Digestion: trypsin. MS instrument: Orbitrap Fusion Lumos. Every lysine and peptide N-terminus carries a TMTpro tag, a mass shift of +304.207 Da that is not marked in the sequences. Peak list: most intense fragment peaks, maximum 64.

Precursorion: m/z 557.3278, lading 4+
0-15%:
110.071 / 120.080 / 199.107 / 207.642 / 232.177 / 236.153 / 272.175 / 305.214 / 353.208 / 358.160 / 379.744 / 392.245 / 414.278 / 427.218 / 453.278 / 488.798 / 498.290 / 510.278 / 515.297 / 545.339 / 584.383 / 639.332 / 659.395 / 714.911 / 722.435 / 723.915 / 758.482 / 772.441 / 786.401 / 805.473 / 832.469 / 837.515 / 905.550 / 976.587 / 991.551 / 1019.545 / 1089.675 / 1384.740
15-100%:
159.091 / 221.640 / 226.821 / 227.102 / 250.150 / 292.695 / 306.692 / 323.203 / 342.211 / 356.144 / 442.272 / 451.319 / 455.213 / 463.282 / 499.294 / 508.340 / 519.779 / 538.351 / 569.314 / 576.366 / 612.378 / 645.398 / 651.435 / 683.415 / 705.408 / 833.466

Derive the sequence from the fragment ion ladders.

Precursor (4+) at m/z 557.3278: neutral mass 2225.282 Da.

y ladder from the C-terminus, baseline water + proton = 19.018:
y1 451.319: +432.301 = K(+304.21)
y2 508.340: +57.021 = G
y3 645.398: +137.058 = H
y4 758.482: +113.084 = L/I
y5 905.550: +147.068 = F
y6 976.587: +71.037 = A
y7 1089.675: +113.088 = L/I
From the last y ion up to MH+: 1136.61 = unidentified residues

In the b series, reading runs from the N-terminus and begins at a proton (1.007):
b1 442.272: +441.265 = H with the terminal +304.21
b2 499.294: +57.022 = G
b3 612.378: +113.084 = L/I
b4 683.415: +71.037 = A

Between the cleavages of b 683.415 and y 1089.675, by the precursor mass: 454.21 = unidentified residues

Partial sequence: HGLA(454.21 Da)LAFLHGK. Read L as L or I.

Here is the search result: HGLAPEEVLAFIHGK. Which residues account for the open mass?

PEEV weighs 454.206, for the gap of 454.21.
The peptide's calculated mass is 2225.282 Da.

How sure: 99%
Peak assignments:
imm. H 110.071
imm. F 120.080
int PE-28 199.107
b1(2+) 221.640
int PE 227.102
b2(2+) 250.150
intact tag 305.214
b3(2+) 306.692
y3(2+) 323.203
b4(2+) 342.211
int PEE 356.144
int EEV 358.160
y4(2+) 379.744
a1 414.278
b1 442.272
y1 451.319
y5(2+) 453.278
int PEEV 455.213
y6(2+) 488.798
b2 499.294
y2 508.340
y11(3+) 515.297
b7(2+) 519.779
y7(2+) 545.339
b8(2+) 569.314
a3 584.383
b3 612.378
int PEEVLA 639.332
y3 645.398
y9(2+) 659.395
b4 683.415
y10-18(2+) 714.911
y10(2+) 723.915
y4 758.482
y11(2+) 772.441
y5 905.550
y6 976.587
y7 1089.675